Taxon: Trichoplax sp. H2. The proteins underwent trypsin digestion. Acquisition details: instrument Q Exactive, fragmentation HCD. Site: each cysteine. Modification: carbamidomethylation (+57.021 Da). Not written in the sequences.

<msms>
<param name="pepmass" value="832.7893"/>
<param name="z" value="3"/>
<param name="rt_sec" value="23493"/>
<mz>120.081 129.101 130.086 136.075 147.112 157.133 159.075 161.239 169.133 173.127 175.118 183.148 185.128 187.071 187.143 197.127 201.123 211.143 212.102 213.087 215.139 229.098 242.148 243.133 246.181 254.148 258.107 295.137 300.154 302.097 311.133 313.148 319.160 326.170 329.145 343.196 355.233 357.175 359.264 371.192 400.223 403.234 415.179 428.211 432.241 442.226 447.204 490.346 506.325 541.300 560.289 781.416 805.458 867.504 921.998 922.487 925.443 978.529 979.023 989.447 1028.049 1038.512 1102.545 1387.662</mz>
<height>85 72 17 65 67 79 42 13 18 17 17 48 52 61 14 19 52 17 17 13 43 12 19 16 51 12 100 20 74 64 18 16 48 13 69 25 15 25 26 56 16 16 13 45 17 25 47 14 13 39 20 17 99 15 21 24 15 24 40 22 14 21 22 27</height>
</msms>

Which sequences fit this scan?
IADAAVIGRPDLEAGELPMAFIVK
P(correct): 0.99

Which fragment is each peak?
120.081 imm. F; 129.101 y1-H2O; 130.086 y1-NH3; 147.112 y1; 157.133 a2; 185.128 b2; 242.148 int. AAV; 246.181 y2; 258.107 int. ADA; 300.154 b3; 326.170 int. PDL; 329.145 int. ADAA; 343.196 a4; 355.233 int. AAVI; 357.175 int. DAAV; 359.264 y3; 371.192 b4; 403.234 y7++; 442.226 b5; 447.204 int. PMAF; 506.325 y4; 541.300 b6; 560.289 int. PMAFI; 805.458 y7; 867.504 b9; 921.998 y17++; 978.529 y18++; 979.023 y18++ isotope; 1028.049 y19++